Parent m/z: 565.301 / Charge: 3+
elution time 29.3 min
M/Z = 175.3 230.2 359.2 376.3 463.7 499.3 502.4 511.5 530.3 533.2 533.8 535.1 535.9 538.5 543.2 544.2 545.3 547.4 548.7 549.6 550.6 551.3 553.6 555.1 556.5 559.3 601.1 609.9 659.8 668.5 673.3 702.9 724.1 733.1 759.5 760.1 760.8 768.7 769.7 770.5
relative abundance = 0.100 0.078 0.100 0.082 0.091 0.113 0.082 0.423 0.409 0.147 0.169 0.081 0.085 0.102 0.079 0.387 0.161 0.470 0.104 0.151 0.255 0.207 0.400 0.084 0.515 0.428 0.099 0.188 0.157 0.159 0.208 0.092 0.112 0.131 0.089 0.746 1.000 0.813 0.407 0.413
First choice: [TMT6plex]-EQGETSK[TMT6plex]WDR
Probability: 0.98
Modified residues: a TMT 6/10/11-plex tag on the N-terminus and a TMT 6/10/11-plex tag on K7
Share of listed intensity explained: 34%
Bonds covered: 6 of 9
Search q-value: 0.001
Organism: Homo sapiens
Residues whose order the peaks leave open: Q2-G3, T5-K7
Assigned peaks: 175.3 (y1), 359.2 (b1), 502.4 (y6-H2O++), 511.5 (y6++), 544.2 (b3), 545.3 (b3 13C), 559.3 (precursor-H2O+++), 609.9 (b7++), 668.5 (y9++), 673.3 (b4), 702.9 (b8++), 760.8 (b9++)

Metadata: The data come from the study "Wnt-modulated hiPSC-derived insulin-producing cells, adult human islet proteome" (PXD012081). Origin (species): Homo sapiens. The proteins underwent trypsin digestion. Instrument and fragmentation method: Orbitrap Fusion, CID. Low-resolution MS/MS; allow 0.5 m/z on fragment masses.